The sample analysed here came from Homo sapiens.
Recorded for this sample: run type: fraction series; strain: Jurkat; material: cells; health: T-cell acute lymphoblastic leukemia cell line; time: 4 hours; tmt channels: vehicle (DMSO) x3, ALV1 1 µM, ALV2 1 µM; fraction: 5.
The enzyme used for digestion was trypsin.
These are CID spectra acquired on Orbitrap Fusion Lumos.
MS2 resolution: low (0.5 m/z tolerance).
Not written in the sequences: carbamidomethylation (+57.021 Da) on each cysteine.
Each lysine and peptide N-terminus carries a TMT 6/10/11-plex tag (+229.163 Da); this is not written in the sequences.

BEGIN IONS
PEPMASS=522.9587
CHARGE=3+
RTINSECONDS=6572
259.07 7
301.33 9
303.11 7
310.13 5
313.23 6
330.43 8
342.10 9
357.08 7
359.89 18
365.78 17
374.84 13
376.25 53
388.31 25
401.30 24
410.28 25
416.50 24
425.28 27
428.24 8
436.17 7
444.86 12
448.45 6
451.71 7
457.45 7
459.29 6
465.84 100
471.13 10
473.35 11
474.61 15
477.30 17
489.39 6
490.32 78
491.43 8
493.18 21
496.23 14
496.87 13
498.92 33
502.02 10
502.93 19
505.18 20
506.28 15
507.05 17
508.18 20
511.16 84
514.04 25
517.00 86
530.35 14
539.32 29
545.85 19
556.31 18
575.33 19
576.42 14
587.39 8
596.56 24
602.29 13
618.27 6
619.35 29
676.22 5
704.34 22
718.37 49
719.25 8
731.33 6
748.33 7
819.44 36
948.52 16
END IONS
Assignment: MFPLTEENK (almost certain)
Formula: C65[13C]8H117N13[15N]2O20S
Theoretical neutral mass: 1565.8529 Da
Precursor error: +0.9 ppm
Backbone bonds with an ion: 6 of 8
Protein match: tRNA pseudouridine synthase Pus10 (PUS10, Q3MIT2)
Protein positions: 1-9
Neutral mass: 1565.854 Da
Fragment assignments:
- 310.13: y3^2+
- 359.89: b4^2+
- 374.84: y4^2+
- 376.25: y1
- 401.30: b5-H2O^2+
- 410.28: b5^2+
- 425.28: y5^2+
- 465.84: b6-H2O^2+
- 490.32: y2
- 491.43: y2 isotope
- 508.18: b2
- 517.00: p-H2O^3+
- 530.35: y7^2+ or b7-H2O^2+
- 539.32: b7^2+
- 596.56: b8^2+
- 602.29: y3-NH3
- 619.35: y3
- 718.37: b4
- 719.25: b4 isotope
- 731.33: y4-NH3
- 748.33: y4
- 819.44: b5
- 948.52: b6